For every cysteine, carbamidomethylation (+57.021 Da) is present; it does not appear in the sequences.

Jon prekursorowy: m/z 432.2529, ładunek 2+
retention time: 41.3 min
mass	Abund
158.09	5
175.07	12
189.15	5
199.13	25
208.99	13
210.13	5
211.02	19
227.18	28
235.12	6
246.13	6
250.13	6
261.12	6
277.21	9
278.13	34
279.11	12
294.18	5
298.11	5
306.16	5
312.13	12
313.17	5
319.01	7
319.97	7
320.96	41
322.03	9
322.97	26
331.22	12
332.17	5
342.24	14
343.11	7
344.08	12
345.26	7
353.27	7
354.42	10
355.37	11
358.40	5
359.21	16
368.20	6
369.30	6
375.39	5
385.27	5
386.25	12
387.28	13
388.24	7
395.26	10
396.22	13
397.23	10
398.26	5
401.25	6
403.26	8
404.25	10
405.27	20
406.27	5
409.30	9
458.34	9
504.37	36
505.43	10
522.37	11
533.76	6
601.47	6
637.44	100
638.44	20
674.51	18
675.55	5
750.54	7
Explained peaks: 175.07 -> y1 +R | 246.13 -> y2 +A | 409.30 -> y3 +Y | 522.37 -> y4 +I | 637.44 -> y5 +D | 750.54 -> y6 +L | 227.18 -> b2 +IL | 342.24 -> b3 +D | 158.09 -> y1-NH3 | 199.13 -> a2 | 638.44 -> y5 isotope
Likeliest peptide: ILDIYAR
Estimated confidence: 50%
Next best: LLDIYAR (prob. 50%)
Mass alone cannot separate the I and L versions.
Precursor neutral mass: 862.491 Da

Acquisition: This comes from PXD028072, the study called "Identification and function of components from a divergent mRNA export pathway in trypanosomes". The specimen is from Trypanosoma cruzi Dm28c. Cleaved with trypsin. Data were collected on LTQ Orbitrap XL ETD. Low-resolution MS/MS; allow 0.5 m/z on fragment masses.